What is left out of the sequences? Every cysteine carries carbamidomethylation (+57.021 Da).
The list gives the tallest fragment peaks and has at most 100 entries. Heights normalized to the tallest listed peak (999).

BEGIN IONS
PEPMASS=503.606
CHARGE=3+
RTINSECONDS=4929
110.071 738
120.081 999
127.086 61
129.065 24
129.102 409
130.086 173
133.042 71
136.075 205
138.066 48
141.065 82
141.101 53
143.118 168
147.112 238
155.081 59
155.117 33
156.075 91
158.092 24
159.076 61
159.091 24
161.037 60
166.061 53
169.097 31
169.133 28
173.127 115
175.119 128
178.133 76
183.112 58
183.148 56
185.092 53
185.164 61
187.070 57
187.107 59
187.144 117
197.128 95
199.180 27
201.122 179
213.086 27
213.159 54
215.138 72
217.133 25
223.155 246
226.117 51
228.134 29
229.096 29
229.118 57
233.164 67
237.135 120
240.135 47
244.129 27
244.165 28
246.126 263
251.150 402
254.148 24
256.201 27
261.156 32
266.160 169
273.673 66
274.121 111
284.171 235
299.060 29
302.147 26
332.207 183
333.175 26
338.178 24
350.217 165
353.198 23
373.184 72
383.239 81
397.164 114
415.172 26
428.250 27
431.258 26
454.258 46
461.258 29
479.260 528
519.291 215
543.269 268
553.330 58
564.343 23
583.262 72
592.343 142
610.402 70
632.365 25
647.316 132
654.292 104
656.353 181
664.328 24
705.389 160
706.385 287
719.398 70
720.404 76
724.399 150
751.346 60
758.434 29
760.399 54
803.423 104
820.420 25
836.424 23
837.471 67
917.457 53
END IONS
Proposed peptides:
#1 HLVEINFLCVHK - almost certain
Chemical formula: C69H109N19O17S | Monoisotopic mass: 1507.7970 Da | Intensity explained: 62% | Backbone bonds with an ion: 10 of 11 | Source protein: Glycylpeptide N-tetradecanoyltransferase (MEDL_43, A0A8S3PP09) | Species: Mytilus edulis | Precursor neutral mass: 1507.796 Da | Order taken from the database: H1-L2
Assignments: 110.071 [immonium H]; 120.081 [immonium F]; 129.102 [y1-18]; 130.086 [y1-17]; 133.042 [immonium C(cam)]; 147.112 [y1]; 185.164 [int. LV-28]; 201.122 [int. VE-28]; 213.159 [int. LV]; 223.155 [a2]; 228.134 [int. IN]; 229.118 [int. VE]; 237.135 [int. VH]; 240.135 [b4(2+)]; 246.126 [int. LC-28]; 251.150 [b2]; 266.160 [y2-18]; 274.121 [int. LC]; 284.171 [y2]; 332.207 [b3-18]; 350.217 [b3]; 383.239 [y3]; 397.164 [int. CVH]; 479.260 [b4]; 543.269 [y4]; 592.343 [b5]; 656.353 [y5]; 706.385 [b6]; 803.423 [y6]; 836.424 [b7-17]; 917.457 [y7]

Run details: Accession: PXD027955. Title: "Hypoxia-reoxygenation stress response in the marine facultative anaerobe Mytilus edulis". The sample originates from Mytilus edulis. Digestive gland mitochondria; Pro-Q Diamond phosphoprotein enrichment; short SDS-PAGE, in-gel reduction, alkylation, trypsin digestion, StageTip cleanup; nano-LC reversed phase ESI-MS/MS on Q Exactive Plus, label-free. Digestion enzyme: trypsin.